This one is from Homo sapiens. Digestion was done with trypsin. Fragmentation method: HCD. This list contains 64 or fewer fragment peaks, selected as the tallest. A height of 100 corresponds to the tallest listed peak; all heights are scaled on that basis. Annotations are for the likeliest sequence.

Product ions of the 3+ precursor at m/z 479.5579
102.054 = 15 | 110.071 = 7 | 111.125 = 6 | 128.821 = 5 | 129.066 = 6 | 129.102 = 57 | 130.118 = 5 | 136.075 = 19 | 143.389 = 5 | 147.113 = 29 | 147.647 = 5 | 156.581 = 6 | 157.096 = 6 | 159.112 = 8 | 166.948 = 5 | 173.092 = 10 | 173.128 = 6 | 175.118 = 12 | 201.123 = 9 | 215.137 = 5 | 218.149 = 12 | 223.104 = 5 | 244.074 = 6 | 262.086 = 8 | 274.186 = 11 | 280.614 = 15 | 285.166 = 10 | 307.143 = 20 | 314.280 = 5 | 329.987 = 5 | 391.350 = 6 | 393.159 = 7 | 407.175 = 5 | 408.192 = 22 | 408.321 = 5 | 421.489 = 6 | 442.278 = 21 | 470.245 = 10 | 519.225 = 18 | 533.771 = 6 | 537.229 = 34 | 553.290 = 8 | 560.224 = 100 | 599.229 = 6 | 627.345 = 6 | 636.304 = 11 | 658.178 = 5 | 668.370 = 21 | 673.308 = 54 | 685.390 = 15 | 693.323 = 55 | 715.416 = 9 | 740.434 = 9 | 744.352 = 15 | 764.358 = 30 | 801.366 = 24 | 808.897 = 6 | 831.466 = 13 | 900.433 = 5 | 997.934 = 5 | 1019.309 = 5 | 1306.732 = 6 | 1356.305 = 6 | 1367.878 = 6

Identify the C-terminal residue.
The residue is lysine (K).

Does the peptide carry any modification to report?
Yes, the peptide has carbamidomethylation on C3 and carbamidomethylation on C11.

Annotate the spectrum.
102.05  imm. E
129.07  internal AG
129.10  y1-H2O
147.11  y1
157.10  internal GV
223.10  b3²⁺
244.07  internal TC(+57.02)-H2O
262.09  internal TC(+57.02)
280.61  b4²⁺
285.17  b2
307.14  y2
408.19  y3
519.23  y4-H2O
537.23  y4
560.22  b4
636.30  y5
673.31  b5
693.32  y6
744.35  b6
764.36  y7
801.37  b7
900.43  b8

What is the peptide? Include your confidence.
RQC(+57.02)DLAGVETC(+57.02)K (0.99)

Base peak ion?
That's b4 at m/z 560.224, in other words the first 4 residues (RQCD), charge 1+.

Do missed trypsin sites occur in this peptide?
Number missed: 1, directly after R1.

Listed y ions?
y1, y2, y3, y4, y5, y6 and y7.